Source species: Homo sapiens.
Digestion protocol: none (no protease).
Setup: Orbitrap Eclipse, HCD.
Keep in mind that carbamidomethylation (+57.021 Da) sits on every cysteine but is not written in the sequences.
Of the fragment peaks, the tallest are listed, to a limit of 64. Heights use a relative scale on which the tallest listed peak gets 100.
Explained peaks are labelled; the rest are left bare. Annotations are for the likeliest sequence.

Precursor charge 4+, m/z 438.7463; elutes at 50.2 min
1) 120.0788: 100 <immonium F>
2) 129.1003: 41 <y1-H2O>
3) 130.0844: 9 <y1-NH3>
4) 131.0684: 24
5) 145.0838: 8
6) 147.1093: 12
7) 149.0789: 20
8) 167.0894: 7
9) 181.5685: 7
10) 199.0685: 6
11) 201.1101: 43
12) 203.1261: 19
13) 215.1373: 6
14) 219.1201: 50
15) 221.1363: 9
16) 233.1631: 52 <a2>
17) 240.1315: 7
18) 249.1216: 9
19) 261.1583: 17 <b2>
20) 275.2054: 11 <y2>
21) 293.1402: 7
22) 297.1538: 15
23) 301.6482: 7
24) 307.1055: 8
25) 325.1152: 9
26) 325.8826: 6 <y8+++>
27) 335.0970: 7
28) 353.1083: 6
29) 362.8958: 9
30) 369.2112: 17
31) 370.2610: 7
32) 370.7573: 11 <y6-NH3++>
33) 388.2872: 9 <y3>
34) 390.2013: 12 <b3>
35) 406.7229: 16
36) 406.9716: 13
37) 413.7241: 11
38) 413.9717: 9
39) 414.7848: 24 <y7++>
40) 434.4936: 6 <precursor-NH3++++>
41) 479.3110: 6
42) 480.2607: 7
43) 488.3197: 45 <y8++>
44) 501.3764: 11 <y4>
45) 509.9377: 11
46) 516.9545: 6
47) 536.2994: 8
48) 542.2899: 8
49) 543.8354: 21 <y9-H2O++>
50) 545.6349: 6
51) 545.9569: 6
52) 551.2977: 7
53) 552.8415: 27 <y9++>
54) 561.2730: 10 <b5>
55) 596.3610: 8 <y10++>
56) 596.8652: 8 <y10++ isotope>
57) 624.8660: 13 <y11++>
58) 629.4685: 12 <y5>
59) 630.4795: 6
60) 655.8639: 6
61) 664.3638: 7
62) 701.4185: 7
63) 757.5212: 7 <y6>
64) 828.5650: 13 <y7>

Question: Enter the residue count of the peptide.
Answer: 15 residues.

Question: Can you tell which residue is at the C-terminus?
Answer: Lysine, symbol K.

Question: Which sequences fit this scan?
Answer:
1) FIENGSEFAQKLLKK | 0.99

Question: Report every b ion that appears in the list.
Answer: b2, b3 and b5.

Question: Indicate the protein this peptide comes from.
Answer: Extracellular glycoprotein lacritin (LACRT, Q9GZZ8), residues 116 to 130.